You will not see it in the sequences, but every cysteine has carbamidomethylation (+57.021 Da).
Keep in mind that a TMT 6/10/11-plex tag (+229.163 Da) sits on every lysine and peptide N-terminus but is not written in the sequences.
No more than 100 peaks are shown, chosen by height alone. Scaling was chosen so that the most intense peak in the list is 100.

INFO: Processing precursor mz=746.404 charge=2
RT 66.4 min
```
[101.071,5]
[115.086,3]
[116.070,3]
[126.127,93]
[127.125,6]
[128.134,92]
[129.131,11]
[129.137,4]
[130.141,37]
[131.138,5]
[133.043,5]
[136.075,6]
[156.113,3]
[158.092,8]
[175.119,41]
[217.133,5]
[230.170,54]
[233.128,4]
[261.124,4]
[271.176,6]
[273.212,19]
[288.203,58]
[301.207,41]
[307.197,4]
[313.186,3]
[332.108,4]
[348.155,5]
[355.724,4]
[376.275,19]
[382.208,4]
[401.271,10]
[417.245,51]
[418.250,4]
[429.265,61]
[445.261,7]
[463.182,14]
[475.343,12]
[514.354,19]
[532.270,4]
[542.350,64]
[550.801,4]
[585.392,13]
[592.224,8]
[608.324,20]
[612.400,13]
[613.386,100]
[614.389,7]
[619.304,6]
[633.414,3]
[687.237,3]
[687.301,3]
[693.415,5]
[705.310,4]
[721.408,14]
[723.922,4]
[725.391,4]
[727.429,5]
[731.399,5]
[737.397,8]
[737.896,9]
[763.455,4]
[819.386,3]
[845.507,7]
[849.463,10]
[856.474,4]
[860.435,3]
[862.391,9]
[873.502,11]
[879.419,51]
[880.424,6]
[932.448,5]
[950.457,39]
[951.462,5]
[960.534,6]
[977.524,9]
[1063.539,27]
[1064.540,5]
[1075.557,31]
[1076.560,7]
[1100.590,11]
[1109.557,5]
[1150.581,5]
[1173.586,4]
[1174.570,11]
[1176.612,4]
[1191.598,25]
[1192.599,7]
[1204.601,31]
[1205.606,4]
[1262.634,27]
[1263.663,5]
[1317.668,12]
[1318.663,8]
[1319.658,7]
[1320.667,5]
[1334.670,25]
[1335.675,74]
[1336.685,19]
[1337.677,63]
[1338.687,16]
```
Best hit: AQLAPYSDELR
P(correct): 99%
Next best: none found
Mods: only the fixed ones; Calculated monoisotopic mass: 1490.7932 Da; Intensity explained: 72%; Cleavages seen: 9 of 10; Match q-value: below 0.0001; Taxon: Felis catus; Observed mass: 1490.793 Da; Order not fixed by the main ion series: P5-Y6
Annotation: 101.071 (Imm-Q), 126.127 (reporter ion), 127.125 (reporter ion), 128.134 (reporter ion), 129.131 (reporter ion), 129.137 (reporter ion), 130.141 (reporter ion), 131.138 (reporter ion), 136.075 (Imm-Y), 158.092 (y1-NH3+), 175.119 (y1+), 230.170 (tag ion), 233.128 (internal PY-CO), 261.124 (internal PY), 271.176 (y2-NH3+), 273.212 (a1+), 288.203 (y2+), 301.207 (b1+), 313.186 (internal QLA), 332.108 (internal SDE), 348.155 (internal PYS), 401.271 (a2+), 417.245 (y3+), 418.250 (y3+ isotope), 429.265 (b2+), 463.182 (internal PYSD), 514.354 (a3+), 532.270 (y4+), 542.350 (b3+), 585.392 (a4+), 592.224 (internal PYSDE), 613.386 (b4+), 614.389 (b4+ isotope), 619.304 (y5+), 693.415 (b5-NH3+), 705.310 (internal PYSDEL), 737.397 (precursor-H2O++), 737.896 (precursor-NH3++), 845.507 (a6+), 856.474 (b6-NH3+), 862.391 (y7-NH3+), 873.502 (b6+), 879.419 (y7+), 880.424 (y7+ isotope), 932.448 (y8-H2O+), 950.457 (y8+), 951.462 (y8+ isotope), 960.534 (b7+), 1063.539 (y9+), 1064.540 (y9+ isotope), 1075.557 (b8+), 1076.560 (b8+ isotope), 1173.586 (y10-H2O+), 1174.570 (y10-NH3+), 1176.612 (a9+), 1191.598 (y10+), 1192.599 (y10+ isotope), 1204.601 (b9+), 1205.606 (b9+ isotope)

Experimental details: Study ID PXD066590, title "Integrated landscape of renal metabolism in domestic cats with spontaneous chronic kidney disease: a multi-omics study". Sample source (organism): Felis catus. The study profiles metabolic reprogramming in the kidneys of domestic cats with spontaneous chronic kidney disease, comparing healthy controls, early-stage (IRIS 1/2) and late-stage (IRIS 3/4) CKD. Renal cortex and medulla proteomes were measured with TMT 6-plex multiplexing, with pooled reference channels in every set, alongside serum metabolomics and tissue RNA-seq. Sample details: material: kidney medulla. The protease used was trypsin. The data come from Orbitrap Fusion Lumos.